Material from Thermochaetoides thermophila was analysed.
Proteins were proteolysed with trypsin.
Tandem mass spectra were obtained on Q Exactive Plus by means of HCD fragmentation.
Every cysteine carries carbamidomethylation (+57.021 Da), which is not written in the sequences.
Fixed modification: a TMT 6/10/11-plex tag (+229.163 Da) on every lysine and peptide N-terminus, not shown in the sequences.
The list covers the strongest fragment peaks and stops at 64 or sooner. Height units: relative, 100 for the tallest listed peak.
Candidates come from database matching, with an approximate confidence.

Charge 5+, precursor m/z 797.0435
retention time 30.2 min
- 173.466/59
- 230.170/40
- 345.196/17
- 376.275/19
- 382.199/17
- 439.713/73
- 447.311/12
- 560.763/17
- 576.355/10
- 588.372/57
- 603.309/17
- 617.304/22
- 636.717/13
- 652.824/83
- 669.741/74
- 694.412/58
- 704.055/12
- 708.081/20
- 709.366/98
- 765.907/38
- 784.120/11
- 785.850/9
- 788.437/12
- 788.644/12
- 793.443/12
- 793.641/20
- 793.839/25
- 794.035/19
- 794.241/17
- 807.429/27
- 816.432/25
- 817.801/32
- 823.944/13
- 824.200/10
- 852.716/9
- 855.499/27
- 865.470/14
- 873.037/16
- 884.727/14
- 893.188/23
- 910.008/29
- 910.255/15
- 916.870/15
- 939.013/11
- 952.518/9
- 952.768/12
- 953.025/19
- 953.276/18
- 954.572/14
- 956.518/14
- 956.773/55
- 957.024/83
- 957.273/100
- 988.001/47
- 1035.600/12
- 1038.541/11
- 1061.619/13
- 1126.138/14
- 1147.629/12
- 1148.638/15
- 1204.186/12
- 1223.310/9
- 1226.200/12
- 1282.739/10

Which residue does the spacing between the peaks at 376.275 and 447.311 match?
Taking the difference yields 71.036, in agreement with alanine (A), residue mass 71.037.

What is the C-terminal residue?
Lysine, i.e. K.

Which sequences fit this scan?
DFRDDQNLAIITVEDVYKPDKELEAK - 0.99

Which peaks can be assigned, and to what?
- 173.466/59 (?)
- 230.170/40 (tag ion)
- 345.196/17 (b1+)
- 376.275/19 (y1+)
- 382.199/17 (b4++)
- 439.713/73 (b5++)
- 447.311/12 (y2+)
- 560.763/17 (b7++)
- 576.355/10 (y3+)
- 588.372/57 (y6++)
- 603.309/17 (?)
- 617.304/22 (b8++)
- 636.717/13 (y10+++)
- 652.824/83 (b9++)
- 669.741/74 (y11+++)
- 694.412/58 (y8++)
- 704.055/12 (?)
- 708.081/20 (y12+++)
- 709.366/98 (b10++)
- 765.907/38 (b11++)
- 784.120/11 (y14+++)
- 785.850/9 (?)
- 788.437/12 (?)
- 788.644/12 (?)
- 793.443/12 (p-H2O^5)
- 793.641/20 (p-NH3^5)
- 793.839/25 (p-NH3^5 13C)
- 794.035/19 (p-NH3^5 13C2)
- 794.241/17 (p-NH3^5 13C3)
- 807.429/27 (b12-H2O++)
- 816.432/25 (b12++)
- 817.801/32 (y15+++)
- 823.944/13 (?)
- 824.200/10 (?)
- 852.716/9 (?)
- 855.499/27 (y16+++)
- 865.470/14 (b18+++)
- 873.037/16 (y9++)
- 884.727/14 (?)
- 893.188/23 (y17+++)
- 910.008/29 (?)
- 910.255/15 (?)
- 916.870/15 (y18+++)
- 939.013/11 (?)
- 952.518/9 (?)
- 952.768/12 (?)
- 953.025/19 (?)
- 953.276/18 (?)
- 954.572/14 (y10++)
- 956.518/14 (?)
- 956.773/55 (?)
- 957.024/83 (?)
- 957.273/100 (?)
- 988.001/47 (b15++)
- 1035.600/12 (?)
- 1038.541/11 (?)
- 1061.619/13 (y12++)
- 1126.138/14 (y13++)
- 1147.629/12 (?)
- 1148.638/15 (?)
- 1204.186/12 (?)
- 1223.310/9 (?)
- 1226.200/12 (y15++)
- 1282.739/10 (y16++)

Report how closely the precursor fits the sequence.
Referenced to the computed m/z of 797.0456, the error is -2.7 ppm.